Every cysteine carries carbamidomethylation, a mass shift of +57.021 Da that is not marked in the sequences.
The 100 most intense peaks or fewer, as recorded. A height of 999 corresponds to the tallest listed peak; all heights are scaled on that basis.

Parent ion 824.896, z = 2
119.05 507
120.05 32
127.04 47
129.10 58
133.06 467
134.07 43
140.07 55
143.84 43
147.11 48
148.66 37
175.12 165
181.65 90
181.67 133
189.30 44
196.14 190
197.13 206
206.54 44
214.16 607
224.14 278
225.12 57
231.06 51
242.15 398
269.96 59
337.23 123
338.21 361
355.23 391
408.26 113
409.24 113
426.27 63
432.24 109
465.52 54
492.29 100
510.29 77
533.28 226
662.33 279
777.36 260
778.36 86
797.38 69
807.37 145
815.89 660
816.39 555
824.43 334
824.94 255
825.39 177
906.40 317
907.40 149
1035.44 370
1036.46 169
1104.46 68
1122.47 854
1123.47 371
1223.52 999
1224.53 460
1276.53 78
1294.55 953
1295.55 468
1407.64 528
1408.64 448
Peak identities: 1223.52 y10, 1294.55 y11, 1122.47 y9, 815.89 precursor-H2O^2+, 214.16 a2, 816.39 precursor-H2O^2+ iso1, 1407.64 y12, 1295.55 y11 iso1, 1224.53 y10 iso1, 1408.64 y12 iso1, 242.15 b2, 355.23 b3, 1123.47 y9 iso1, 1035.44 y8, 338.21 b3-NH3, 906.40 y7, 662.33 y5, 224.14 b2-H2O, 777.36 y6, 533.28 y4, 175.12 y1, 907.40 y7 iso1, 337.23 b3-H2O, 408.26 b4-H2O, 409.24 b4-NH3, 432.24 y3, 778.36 y6 iso1, 510.29 b5-NH3, 1104.46 y9-H2O, 426.27 b4, 225.12 b2-NH3
Possible identities:
  QLLATSEEDETAWR	secure
Modifications: none; Monoisotopic mass: 1647.7740 Da; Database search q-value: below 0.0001; From protein: Phthioceranic/hydroxyphthioceranic acid synthase (pks2, P9WQE9); Protein positions: 1384-1397; Precursor neutral mass: 1647.777 Da

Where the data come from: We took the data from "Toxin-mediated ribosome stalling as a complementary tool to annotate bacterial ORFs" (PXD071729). The sample is from Mycobacterium tuberculosis H37Rv. Proteolytic enzyme: trypsin. Run on Orbitrap Eclipse.